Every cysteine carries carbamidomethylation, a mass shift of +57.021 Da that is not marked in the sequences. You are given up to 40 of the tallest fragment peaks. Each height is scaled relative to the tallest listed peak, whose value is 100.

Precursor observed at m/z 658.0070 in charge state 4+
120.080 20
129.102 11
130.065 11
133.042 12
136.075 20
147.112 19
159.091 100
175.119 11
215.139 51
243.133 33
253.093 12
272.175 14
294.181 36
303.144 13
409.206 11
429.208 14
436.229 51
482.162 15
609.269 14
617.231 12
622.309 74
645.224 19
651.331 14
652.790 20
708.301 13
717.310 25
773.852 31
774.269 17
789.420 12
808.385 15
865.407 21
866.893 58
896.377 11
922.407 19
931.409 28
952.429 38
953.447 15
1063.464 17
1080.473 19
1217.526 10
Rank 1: DHDNYEGNCAEEDQSGWWFNR
Probability: 99%
Alternatives: none
Modified residues: only the fixed ones | Precursor error: -0.3 ppm | Intensity explained: 45% | Bonds covered: 9 of 20 | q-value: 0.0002 | Protein: Fibrinogen-like protein 1 (FGL1, Q08830) | Species: Homo sapiens | Observed mass: 2627.999 Da | Order taken from the database: D1-H2, D3-N4, G7-S15, F19-N20
What each peak is:
ion	m/z
immonium F	120.080
immonium C(cam)	133.042
immonium Y	136.075
immonium W	159.091
y1	175.119
b2	253.093
y4-NH3(2+)	303.144
y3	436.229
b4	482.162
a5	617.231
y4	622.309
b5	645.224
b6	774.269
y5	808.385
y6	865.407
y8-NH3	1063.464

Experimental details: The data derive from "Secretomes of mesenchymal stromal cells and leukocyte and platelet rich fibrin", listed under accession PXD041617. The sample derives from Homo sapiens. The sample: material: L-PRF conditioned medium; extract: conditioned medium, 3 kDa ultrafiltration. Protease for the digest: trypsin. Tandem mass spectra were obtained on LTQ Orbitrap Elite by means of HCD fragmentation.